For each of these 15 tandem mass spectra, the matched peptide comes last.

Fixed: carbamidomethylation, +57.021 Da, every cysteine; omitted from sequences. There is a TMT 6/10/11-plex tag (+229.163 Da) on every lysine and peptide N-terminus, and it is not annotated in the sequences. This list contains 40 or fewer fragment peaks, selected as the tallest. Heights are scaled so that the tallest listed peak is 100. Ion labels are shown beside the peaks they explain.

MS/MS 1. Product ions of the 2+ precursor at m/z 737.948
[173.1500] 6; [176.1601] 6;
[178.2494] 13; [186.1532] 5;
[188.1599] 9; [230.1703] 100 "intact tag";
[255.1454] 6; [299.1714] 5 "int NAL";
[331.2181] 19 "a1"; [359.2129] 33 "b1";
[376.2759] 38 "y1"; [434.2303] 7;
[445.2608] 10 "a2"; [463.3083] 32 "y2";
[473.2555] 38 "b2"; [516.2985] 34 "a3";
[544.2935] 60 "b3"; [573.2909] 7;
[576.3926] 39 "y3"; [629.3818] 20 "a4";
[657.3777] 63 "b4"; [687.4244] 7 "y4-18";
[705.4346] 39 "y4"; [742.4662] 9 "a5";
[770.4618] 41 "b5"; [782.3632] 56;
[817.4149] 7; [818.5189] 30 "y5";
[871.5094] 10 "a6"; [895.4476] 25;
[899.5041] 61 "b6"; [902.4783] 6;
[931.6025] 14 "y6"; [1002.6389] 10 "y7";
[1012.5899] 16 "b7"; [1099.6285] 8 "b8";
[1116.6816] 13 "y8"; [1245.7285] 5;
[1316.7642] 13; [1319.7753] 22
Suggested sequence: ENALLELSK
Posterior probability: 99%
Organism: Homo sapiens

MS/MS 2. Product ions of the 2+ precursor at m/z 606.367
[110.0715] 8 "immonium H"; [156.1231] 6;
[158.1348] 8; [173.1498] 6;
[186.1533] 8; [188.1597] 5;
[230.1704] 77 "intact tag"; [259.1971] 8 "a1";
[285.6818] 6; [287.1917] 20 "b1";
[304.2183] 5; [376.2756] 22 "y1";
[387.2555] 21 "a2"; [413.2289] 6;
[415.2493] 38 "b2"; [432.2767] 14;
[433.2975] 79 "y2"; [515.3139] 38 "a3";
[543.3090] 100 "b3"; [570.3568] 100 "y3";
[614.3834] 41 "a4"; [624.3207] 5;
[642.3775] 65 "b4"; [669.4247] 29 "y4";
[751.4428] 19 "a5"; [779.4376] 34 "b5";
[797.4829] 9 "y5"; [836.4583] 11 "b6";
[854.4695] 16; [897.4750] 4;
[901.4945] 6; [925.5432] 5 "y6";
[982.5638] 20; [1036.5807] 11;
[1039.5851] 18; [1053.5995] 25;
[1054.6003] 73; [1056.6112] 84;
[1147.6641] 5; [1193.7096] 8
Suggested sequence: GQQVHGK
Posterior probability: 99%
Organism: Homo sapiens

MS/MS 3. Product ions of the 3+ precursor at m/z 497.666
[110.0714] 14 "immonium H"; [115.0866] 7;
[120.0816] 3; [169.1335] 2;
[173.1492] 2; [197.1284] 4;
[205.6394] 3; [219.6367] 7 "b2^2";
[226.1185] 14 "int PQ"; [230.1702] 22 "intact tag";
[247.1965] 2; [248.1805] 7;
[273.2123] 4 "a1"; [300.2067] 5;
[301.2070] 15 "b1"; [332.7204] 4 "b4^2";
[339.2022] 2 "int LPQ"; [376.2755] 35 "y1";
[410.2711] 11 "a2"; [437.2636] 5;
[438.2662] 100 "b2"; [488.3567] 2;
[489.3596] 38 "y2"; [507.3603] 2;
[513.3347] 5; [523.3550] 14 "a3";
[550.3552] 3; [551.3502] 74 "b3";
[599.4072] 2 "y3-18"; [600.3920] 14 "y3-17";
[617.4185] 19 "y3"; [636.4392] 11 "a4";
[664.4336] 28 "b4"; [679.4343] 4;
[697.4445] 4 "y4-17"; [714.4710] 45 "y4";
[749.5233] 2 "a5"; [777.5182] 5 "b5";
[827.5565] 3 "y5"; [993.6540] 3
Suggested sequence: AHLLLPQLK
Posterior probability: 99%
Organism: Homo sapiens

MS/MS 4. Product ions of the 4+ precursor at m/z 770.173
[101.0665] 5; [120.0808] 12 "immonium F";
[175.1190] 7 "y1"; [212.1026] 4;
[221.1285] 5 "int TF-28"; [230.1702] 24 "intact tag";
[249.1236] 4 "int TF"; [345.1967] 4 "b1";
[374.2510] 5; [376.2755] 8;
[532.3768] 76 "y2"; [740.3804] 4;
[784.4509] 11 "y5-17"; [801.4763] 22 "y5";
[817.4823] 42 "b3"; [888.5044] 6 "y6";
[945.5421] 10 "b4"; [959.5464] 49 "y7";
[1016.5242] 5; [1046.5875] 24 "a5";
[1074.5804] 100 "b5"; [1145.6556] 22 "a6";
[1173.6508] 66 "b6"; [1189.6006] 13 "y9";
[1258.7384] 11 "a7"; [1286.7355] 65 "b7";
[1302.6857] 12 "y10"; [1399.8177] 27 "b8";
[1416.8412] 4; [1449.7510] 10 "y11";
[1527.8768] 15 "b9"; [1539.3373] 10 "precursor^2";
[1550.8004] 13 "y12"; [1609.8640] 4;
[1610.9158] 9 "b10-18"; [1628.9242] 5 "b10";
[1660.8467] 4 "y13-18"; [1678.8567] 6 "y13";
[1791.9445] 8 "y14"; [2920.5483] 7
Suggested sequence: DKDQEVLLQTFLDDASPGDKR
Posterior probability: 99%
Organism: Homo sapiens

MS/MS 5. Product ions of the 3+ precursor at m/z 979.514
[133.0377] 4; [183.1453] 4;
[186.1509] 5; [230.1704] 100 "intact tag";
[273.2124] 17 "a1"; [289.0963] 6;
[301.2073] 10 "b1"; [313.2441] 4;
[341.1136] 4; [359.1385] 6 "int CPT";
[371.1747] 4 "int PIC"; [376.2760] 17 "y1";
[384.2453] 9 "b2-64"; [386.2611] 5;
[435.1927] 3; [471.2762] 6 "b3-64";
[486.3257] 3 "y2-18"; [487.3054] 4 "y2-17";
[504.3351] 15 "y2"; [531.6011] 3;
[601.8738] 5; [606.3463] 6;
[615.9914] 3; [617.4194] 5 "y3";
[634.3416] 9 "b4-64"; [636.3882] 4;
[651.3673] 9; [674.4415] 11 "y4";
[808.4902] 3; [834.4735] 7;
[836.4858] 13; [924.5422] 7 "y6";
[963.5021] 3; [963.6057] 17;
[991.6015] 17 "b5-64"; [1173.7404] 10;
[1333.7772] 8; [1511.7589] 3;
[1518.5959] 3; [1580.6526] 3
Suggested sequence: AM[Oxidation]SYKPICPTCQTSYGIQK
Posterior probability: 90%
Organism: Homo sapiens

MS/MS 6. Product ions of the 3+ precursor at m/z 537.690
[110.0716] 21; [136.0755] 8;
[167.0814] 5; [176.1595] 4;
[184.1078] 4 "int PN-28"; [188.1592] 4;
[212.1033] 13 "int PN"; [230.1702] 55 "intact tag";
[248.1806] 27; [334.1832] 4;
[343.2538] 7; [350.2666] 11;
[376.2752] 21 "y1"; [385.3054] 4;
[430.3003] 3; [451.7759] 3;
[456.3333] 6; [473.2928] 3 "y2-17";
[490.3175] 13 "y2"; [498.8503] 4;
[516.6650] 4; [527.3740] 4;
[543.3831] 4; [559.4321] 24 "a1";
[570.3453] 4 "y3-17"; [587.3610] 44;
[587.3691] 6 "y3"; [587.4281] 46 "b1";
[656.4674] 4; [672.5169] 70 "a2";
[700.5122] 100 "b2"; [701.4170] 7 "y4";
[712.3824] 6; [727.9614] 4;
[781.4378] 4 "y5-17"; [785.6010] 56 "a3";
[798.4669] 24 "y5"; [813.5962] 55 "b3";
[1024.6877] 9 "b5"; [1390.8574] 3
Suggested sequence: KLIPNPNK
Posterior probability: 99%
Organism: Homo sapiens

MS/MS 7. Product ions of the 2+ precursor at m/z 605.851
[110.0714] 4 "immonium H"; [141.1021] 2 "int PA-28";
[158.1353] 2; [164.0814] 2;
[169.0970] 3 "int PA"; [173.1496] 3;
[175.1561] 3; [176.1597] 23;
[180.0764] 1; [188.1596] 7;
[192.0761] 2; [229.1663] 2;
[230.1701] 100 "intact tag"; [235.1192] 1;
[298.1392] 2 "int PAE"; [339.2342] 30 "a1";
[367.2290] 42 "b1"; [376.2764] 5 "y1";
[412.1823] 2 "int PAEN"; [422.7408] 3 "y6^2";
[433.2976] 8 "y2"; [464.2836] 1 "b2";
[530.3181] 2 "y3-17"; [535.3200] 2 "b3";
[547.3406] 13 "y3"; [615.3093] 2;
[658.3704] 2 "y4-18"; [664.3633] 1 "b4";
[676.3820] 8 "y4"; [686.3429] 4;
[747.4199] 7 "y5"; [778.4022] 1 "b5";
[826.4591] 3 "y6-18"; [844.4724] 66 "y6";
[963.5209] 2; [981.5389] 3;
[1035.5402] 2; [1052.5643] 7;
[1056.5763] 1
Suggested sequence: HPAENGK
Posterior probability: 99%
Organism: Homo sapiens

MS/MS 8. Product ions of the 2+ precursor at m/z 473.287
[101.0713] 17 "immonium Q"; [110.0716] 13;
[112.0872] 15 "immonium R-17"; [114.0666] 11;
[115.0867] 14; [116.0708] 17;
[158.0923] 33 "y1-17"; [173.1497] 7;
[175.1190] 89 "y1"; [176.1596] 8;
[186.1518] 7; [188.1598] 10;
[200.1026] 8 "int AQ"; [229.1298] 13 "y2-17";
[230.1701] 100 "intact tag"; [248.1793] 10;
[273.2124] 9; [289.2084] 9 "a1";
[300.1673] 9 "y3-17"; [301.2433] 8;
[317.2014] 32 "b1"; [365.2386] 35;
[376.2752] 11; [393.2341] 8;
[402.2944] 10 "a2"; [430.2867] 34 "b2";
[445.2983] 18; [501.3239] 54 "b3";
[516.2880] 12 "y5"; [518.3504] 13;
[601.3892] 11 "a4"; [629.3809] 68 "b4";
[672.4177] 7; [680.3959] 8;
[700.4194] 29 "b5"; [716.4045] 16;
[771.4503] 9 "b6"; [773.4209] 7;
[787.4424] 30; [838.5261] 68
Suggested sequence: SLAQAAR
Posterior probability: 98%
Organism: Homo sapiens

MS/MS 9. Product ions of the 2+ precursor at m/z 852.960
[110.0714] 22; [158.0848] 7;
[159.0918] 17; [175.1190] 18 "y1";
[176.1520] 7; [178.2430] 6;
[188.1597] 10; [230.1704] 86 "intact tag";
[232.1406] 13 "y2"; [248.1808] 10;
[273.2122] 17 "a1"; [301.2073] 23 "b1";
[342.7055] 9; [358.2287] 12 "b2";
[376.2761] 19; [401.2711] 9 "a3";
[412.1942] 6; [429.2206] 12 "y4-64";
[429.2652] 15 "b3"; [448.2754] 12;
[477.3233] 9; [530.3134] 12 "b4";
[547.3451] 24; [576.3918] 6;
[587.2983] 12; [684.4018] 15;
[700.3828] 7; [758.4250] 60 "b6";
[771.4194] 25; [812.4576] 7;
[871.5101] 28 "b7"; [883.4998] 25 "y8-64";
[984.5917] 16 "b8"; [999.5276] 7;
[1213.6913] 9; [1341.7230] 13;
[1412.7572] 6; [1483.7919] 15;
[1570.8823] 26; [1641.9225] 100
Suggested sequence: AGATLDLLVENM[Oxidation]GR
Posterior probability: 99%
Organism: Homo sapiens

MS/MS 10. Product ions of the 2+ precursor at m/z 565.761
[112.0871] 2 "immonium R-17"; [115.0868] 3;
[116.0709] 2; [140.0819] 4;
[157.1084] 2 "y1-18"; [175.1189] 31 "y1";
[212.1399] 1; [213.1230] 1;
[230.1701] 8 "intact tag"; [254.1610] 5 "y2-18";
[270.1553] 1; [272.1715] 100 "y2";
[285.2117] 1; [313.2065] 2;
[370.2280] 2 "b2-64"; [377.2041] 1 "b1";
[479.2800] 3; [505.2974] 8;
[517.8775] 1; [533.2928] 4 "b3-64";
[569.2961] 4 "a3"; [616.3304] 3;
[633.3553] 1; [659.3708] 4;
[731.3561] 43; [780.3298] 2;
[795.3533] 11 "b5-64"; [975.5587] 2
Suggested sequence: M[Oxidation]GYM[Oxidation]DPR
Posterior probability: 95%
Organism: Homo sapiens

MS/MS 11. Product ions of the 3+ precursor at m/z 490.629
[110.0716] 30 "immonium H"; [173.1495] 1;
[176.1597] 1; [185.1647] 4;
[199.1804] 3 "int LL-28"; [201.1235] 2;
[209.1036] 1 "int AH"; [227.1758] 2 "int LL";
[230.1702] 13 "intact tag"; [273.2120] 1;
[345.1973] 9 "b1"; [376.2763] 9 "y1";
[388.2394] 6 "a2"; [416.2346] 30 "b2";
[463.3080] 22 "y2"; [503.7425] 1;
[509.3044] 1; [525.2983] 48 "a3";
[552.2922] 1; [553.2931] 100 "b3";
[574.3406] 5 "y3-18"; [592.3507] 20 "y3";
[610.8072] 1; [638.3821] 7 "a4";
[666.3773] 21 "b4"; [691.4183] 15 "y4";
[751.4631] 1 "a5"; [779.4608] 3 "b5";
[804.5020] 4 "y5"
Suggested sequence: DAHLLVESK
Posterior probability: 99%
Organism: Homo sapiens

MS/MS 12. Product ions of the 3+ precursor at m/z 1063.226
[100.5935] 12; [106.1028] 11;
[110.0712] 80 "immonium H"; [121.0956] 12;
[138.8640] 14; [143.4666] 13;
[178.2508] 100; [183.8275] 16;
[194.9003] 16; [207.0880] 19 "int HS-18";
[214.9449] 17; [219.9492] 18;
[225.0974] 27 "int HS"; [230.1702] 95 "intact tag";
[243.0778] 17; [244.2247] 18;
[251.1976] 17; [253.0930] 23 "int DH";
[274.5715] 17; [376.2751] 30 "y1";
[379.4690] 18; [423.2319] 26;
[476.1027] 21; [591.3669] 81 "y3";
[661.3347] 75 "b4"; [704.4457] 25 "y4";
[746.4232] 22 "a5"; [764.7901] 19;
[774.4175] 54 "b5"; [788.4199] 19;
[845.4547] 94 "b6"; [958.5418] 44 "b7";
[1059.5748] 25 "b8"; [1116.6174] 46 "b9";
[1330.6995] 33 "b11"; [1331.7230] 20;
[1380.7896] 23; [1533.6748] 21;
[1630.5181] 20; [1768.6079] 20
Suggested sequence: TSENLALTGVDHSLPQDGSNAFISQK
Posterior probability: 90%
Organism: Homo sapiens

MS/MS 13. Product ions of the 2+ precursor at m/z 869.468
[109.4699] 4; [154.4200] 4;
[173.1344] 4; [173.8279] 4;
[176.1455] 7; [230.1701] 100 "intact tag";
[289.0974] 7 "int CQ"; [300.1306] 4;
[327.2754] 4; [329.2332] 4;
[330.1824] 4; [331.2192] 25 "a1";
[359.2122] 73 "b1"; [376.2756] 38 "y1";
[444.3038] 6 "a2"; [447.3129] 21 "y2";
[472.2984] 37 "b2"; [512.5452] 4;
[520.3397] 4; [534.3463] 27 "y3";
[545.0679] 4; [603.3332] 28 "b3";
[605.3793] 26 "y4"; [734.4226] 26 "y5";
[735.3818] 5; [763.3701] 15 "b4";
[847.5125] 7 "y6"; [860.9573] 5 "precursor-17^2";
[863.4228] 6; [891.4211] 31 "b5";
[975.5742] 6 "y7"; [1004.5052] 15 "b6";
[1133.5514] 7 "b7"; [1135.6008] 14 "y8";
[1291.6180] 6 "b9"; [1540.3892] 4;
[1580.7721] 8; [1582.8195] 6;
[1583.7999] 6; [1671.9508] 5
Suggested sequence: ELMCQIEASAK
Posterior probability: 99%
Organism: Homo sapiens

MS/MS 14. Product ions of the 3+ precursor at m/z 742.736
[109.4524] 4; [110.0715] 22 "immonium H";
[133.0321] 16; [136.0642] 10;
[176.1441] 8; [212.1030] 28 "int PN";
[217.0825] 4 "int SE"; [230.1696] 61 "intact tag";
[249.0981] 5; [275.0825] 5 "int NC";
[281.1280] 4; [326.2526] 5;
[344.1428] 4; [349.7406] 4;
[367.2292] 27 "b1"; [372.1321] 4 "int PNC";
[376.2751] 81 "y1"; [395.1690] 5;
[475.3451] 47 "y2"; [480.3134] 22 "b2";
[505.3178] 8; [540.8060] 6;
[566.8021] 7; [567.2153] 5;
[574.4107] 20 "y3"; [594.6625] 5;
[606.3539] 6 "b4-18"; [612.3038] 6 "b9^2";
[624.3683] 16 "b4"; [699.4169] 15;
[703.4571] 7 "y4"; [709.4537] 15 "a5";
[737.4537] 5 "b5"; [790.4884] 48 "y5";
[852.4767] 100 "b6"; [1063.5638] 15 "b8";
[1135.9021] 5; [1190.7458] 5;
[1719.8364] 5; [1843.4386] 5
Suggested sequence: HIGSIDPNCNVSEVVK
Posterior probability: 99%
Organism: Homo sapiens

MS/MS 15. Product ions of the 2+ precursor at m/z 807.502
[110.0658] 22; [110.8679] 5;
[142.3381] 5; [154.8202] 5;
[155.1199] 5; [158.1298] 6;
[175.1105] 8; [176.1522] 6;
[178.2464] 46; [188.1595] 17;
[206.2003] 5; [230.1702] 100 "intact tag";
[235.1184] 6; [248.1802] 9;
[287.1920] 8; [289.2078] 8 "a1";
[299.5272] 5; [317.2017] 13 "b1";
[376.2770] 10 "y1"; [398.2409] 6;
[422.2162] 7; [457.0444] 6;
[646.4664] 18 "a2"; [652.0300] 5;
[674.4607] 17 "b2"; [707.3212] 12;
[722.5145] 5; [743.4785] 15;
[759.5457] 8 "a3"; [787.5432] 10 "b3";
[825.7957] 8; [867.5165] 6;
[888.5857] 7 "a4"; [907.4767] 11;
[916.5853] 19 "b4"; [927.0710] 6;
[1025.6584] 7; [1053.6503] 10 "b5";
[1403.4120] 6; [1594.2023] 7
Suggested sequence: SKLEHANK
Posterior probability: 98%
Organism: Homo sapiens

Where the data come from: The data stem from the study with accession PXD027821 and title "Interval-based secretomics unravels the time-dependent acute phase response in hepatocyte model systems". Source species: Homo sapiens. Protein cleavage by trypsin. Which instrument? Q Exactive.